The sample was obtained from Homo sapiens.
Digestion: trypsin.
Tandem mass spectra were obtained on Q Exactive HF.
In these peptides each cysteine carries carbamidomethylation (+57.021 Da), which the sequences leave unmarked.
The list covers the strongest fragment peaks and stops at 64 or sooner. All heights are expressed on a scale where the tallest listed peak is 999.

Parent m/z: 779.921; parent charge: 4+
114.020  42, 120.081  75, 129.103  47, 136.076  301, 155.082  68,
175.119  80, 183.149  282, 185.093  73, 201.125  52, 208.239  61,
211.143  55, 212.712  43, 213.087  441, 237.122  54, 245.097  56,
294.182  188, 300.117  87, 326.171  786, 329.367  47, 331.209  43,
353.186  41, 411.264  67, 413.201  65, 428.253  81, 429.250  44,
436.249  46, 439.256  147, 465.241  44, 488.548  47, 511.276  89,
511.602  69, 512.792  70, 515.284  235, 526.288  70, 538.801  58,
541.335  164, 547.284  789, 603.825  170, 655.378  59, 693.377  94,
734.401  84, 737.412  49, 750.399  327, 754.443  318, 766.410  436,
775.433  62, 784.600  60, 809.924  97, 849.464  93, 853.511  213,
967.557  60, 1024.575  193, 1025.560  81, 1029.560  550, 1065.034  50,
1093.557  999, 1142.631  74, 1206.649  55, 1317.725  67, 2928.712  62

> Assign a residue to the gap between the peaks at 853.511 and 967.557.
The interval measures 114.046 and matches asparagine (N), residue mass 114.043.

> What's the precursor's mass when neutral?
3115.655 Da, i.e. (m/z − 1.00728) × 4.

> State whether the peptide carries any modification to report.
Yes, the peptide is modified: oxidation on M21.

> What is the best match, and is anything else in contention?
1) KADIINVVNGPITYSPDILPM[Oxidation]VGPHQGVR (99%)

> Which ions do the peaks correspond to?
136.076 = Y immonium; 155.082 = internal GP; 175.119 = y1; 183.149 = internal PI-28; 185.093 = internal SP; 211.143 = internal PI; 213.087 = internal PD; 245.097 = internal PM[Oxidation]; 300.117 = internal SPD; 326.171 = internal PDI; 331.209 = y3; 413.201 = internal SPDI; 428.253 = b4; 439.256 = internal PDIL; 511.276 = y14^3+; 512.792 = b10^2+; 515.284 = y10-64^2+; 541.335 = b5; 547.284 = y10^2+; 603.825 = y11^2+; 655.378 = b6; 693.377 = y6; 737.412 = b7-17; 750.399 = y7; 754.443 = b7; 766.410 = y14^2+; 809.924 = y15^2+; 849.464 = y8; 853.511 = b8; 967.557 = b9; 1024.575 = b10; 1029.560 = y10-64; 1093.557 = y10; 1206.649 = y11

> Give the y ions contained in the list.
y1, y3, y6, y7, y8, y10, y11, y14 and y15.

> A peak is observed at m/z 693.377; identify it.
m/z 693.377 is assigned as y6, that is, the last 6 residues (PHQGVR), charge 1+.

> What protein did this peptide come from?
Dimethylglycine dehydrogenase, mitochondrial (DMGDH, Q9UI17), residues 361 to 389.